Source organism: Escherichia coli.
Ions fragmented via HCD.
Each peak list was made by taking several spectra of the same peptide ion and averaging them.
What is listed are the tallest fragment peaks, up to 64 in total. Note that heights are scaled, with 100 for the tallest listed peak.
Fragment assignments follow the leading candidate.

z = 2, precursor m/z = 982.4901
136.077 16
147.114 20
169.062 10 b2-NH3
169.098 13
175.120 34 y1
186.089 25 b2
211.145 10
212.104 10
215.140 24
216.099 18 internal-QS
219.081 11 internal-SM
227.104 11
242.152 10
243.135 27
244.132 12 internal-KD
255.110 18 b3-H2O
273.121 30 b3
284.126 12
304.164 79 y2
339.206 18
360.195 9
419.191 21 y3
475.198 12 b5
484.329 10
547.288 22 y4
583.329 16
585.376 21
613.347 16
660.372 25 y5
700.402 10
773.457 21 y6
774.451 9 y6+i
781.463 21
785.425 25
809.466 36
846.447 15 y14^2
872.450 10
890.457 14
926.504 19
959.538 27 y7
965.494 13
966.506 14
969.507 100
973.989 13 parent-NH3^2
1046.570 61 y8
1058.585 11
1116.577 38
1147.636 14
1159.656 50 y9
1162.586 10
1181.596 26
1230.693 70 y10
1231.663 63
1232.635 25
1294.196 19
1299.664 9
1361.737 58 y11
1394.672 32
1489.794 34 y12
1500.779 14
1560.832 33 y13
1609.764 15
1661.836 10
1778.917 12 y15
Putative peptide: GQSMAQMALSWLLKDER
Confidence: secure, 99%
PTMs: none; Chemical formula: C84H138N24O26S2; Bonds covered: 15 of 16; Residues whose order the peaks leave open: G1-Q2